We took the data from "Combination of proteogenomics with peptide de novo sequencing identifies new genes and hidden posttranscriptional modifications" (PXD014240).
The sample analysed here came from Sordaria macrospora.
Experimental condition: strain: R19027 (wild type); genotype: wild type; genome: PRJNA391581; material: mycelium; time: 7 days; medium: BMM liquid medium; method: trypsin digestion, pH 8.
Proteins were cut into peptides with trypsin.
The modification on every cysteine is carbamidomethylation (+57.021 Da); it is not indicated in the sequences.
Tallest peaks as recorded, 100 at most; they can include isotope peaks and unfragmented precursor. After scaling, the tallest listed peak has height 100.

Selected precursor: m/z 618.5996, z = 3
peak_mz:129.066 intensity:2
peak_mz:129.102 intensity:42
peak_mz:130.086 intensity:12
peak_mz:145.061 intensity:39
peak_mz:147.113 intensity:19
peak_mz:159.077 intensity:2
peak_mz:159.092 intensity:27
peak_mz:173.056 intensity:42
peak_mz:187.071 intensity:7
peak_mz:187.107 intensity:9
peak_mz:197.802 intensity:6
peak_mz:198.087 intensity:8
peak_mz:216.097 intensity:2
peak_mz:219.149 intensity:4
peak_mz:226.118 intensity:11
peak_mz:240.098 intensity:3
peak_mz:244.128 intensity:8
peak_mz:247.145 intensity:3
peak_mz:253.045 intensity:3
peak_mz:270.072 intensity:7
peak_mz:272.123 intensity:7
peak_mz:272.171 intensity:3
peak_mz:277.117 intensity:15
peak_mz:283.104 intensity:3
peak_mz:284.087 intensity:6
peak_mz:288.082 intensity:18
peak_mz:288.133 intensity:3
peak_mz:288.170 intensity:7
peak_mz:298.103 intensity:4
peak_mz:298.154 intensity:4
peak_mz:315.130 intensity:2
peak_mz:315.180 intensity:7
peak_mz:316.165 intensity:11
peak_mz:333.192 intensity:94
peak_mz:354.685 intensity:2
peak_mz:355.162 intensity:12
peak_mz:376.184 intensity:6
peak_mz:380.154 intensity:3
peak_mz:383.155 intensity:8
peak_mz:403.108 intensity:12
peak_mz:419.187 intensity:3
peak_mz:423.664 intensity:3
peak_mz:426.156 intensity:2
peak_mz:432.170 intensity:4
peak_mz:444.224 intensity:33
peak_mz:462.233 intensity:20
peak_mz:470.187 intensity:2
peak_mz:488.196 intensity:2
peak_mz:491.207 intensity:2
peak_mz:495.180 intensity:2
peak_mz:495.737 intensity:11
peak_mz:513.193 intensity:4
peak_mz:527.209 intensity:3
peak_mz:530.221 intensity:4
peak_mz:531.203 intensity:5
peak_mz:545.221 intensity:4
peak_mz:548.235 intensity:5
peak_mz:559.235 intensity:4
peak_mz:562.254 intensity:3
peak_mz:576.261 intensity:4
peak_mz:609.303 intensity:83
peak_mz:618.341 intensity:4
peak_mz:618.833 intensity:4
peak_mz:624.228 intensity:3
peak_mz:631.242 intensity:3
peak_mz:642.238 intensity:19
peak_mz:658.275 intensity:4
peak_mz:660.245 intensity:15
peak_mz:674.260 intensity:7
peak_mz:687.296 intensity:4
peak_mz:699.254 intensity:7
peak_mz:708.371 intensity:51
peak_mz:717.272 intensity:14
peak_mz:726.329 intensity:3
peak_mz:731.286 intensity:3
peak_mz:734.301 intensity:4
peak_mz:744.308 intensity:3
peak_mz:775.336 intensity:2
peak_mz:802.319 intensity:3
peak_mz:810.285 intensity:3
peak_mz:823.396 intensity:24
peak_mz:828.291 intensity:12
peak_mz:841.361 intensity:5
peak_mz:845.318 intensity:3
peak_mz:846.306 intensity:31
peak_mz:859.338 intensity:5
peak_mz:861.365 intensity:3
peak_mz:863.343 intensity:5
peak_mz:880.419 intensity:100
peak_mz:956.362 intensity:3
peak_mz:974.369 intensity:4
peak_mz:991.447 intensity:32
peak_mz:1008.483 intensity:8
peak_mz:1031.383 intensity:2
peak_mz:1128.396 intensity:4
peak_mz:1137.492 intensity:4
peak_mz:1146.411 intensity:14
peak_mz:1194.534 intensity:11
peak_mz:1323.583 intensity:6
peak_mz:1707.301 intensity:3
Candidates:
* DGDDKEGEQGDVFEWK	very high, 99%
Modifications: none; Theoretical neutral mass: 1852.7752 Da; Precursor error: +1.0 ppm; Bond coverage: 14 of 15; Organism: Sordaria macrospora; Neutral mass: 1852.777 Da; Stretches of unproven order: D1-G2
Fragment ions:
147.113  y1 +K
333.192  y2 +W
462.233  y3 +E
609.303  y4 +F
708.371  y5 +V
354.685  y5++
823.396  y6 +D
880.419  y7 +G
1008.483  y8 +Q
1194.534  y10 +GE
1323.583  y11 +E
841.361  y14++ +DDK
173.056  b2 +DG
288.082  b3 +D
403.108  b4 +D
531.203  b5 +K
660.245  b6 +E
717.272  b7 +G
846.306  b8 +E
423.664  b8++
974.369  b9 +Q
1031.383  b10 +G
1146.411  b11 +D
129.102  y1-H2O
130.086  y1-NH3
315.180  y2-H2O
316.165  y2-NH3
444.224  y3-H2O
991.447  y8-NH3
495.737  y8-H2O++
775.336  y13-NH3++
861.365  y15-NH3++
270.072  b3-H2O
513.193  b5-H2O
642.238  b6-H2O
699.254  b7-H2O
828.291  b8-H2O
956.362  b9-H2O
1128.396  b11-H2O
145.061  a2
159.077  int. EG-CO
187.071  int. EG
219.149  int. VF-CO
244.128  int. DK
247.145  int. VF
272.123  int. GDV
277.117  int. FE
315.130  int. GEQ
376.184  int. VFE
488.196  int. DDKE
159.092  W immonium